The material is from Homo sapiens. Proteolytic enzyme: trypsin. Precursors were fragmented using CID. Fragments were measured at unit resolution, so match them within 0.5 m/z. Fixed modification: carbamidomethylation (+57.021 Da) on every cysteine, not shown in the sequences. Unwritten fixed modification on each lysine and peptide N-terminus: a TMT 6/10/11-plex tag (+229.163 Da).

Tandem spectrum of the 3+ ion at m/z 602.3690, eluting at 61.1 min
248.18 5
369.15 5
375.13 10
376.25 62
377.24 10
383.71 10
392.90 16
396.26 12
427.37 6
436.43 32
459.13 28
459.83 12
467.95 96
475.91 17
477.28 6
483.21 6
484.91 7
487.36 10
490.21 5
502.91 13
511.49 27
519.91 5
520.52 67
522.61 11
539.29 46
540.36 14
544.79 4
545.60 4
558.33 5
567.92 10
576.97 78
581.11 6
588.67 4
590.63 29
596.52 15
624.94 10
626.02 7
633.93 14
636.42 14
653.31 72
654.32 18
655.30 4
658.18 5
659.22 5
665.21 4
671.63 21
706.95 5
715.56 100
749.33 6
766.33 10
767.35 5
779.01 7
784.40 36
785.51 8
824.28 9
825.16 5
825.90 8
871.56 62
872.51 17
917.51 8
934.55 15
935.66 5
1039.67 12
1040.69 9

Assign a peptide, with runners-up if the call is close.
QSLLLSPALNYK (prob. 0.99)

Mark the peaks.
{"376.25": "y1", "377.24": "y1 isotope", "383.71": "y4^2", "392.90": "b5^2", "436.43": "b6^2", "467.95": "y6^2", "475.91": "b7-18^2", "484.91": "b7^2", "511.49": "y7^2 or b8-18^2", "520.52": "b8^2", "539.29": "y2", "558.33": "b3", "567.92": "y8^2 or b9-18^2", "576.97": "b9^2", "596.52": "p-18^3", "633.93": "b10^2", "636.42": "y3-17", "653.31": "y3", "654.32": "y3 isotope", "715.56": "b11^2", "749.33": "y4-17", "766.33": "y4", "767.35": "y4 isotope", "784.40": "b5", "785.51": "b5 isotope", "871.56": "b6", "872.51": "b6 isotope", "917.51": "y6-17", "934.55": "y6", "935.66": "y6 isotope", "1039.67": "b8", "1040.69": "b8 isotope"}

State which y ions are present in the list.
y1, y2, y3, y4 and y6.

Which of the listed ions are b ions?
b3, b5, b6, b7, b8, b9, b10 and b11.

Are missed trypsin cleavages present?
No.